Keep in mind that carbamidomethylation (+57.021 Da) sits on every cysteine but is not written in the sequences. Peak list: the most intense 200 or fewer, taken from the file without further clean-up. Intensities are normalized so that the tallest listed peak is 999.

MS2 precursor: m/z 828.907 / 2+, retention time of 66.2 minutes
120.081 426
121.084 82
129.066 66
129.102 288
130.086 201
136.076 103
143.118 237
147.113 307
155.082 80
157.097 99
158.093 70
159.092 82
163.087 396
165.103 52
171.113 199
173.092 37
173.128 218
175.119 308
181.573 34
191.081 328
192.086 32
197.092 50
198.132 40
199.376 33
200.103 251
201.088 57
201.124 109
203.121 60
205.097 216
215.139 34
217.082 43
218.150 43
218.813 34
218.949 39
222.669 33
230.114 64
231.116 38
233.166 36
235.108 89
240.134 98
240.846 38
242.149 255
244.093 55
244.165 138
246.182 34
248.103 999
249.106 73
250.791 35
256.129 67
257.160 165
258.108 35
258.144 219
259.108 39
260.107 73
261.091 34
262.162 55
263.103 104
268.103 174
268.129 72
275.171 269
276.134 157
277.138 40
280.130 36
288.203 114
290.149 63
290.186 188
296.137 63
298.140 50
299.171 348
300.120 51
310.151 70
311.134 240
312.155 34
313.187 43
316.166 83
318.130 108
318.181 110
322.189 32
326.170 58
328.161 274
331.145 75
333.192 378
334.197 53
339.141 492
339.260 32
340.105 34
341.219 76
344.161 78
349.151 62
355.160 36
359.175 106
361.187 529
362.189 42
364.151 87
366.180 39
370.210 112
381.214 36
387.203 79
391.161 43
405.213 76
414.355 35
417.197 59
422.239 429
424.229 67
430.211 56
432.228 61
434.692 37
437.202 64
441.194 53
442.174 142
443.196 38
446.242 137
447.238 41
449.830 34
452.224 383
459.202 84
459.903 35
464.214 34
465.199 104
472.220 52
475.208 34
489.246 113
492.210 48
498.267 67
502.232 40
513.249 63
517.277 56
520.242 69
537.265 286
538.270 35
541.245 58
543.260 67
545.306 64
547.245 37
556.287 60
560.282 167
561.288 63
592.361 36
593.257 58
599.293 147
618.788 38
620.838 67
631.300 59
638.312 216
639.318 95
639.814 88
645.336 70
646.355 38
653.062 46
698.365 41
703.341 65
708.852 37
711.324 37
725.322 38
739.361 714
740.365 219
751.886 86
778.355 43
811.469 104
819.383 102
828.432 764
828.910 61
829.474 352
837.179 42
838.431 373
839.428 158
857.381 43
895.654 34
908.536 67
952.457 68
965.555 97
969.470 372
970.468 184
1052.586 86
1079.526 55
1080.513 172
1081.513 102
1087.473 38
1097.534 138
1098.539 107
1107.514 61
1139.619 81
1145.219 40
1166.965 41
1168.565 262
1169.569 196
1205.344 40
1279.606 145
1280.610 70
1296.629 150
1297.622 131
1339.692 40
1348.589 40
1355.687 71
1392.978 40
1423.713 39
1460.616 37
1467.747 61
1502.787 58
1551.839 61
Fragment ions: 120.081 (imm(F)), 121.084 (imm(F) isotope), 129.102 (y_1-H2O), 130.086 (y_1-NH3), 143.118 (internal GI-CO), 147.113 (y_1), 163.087 (a_1), 171.113 (internal GI), 173.128 (internal VT-CO), 191.081 (b_1), 192.086 (b_1 isotope), 200.103 (internal QA), 201.124 (internal VT), 203.121 (internal MV-CO), 217.082 (internal TD), 231.116 (internal MV), 235.108 (internal DF-CO), 242.149 (internal IQ), 248.103 (b_2), 249.106 (b_2 isotope), 257.160 (y_2-H2O), 258.144 (y_2-NH3), 260.107 (internal QM), 263.103 (internal DF), 275.171 (y_2), 276.134 (internal FQ), 277.138 (internal FQ isotope), 299.171 (internal GIQ), 300.120 (internal TTD-H2O), 313.187 (internal IQA), 318.130 (internal TTD), 328.161 (internal QAQ), 331.145 (internal AQM), 333.192 (a_3), 334.197 (a_3 isotope), 359.175 (internal QMV), 361.187 (b_3), 362.189 (b_3 isotope), 364.151 (internal TDF), 370.210 (internal GIQA), 391.161 (internal DFQ), 405.213 (y_3-NH3), 417.197 (internal VTTD), 422.239 (y_3), 430.211 (internal AQMV), 459.202 (internal QAQM), 465.199 (internal TTDF), 472.220 (b_4-NH3), 489.246 (b_4), 492.210 (internal TDFQ), 520.242 (y_4-NH3), 537.265 (y_4), 538.270 (y_4 isotope), 543.260 (b_5-NH3), 560.282 (b_5), 561.288 (b_5 isotope), 638.312 (y_5), 639.318 (y_5 isotope), 739.361 (y_6), 740.365 (y_6 isotope), 819.383 (b_7), 828.910 (precursor 2+), 838.431 (y_7), 839.428 (y_7 isotope), 969.470 (y_8), 970.468 (y_8 isotope), 1079.526 (y_9-H2O), 1097.534 (y_9), 1098.539 (y_9 isotope), 1168.565 (y_10), 1169.569 (y_10 isotope), 1279.606 (y_11-NH3), 1280.610 (y_11-NH3 isotope), 1296.629 (y_11), 1297.622 (y_11 isotope)
Proposed peptide: [+43.0058]-FGIQAQMVTTDFQK
Est. probability: 0.99
PTMs: carbamylation on the N-terminus | Elemental formula: C73H113N19O23S | Monoisotopic mass: 1655.7977 Da | Intensity explained: 57% | From protein: Proteasome subunit beta type-3 (PSMB3, P49720) | Protein positions: 28-41 | Taxon: Homo sapiens | Order not shown by the fragments: none

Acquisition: The sample comes from Homo sapiens. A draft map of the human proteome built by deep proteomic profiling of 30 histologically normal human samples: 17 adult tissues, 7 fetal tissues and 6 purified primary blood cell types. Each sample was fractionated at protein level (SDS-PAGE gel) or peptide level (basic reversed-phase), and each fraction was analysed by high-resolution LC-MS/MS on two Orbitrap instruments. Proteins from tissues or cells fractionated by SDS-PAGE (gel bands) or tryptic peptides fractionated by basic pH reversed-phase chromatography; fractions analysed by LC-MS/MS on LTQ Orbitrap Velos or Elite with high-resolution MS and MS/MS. Conditions of this sample: clinical group: histologically normal; time: adult; material: CD4+ T cells; extract: basic reversed-phase peptide fractionation; method: basic reversed-phase fractionation, LTQ Orbitrap Elite; fraction: 20. Digestion was done with trypsin. Fragmentation type: HCD.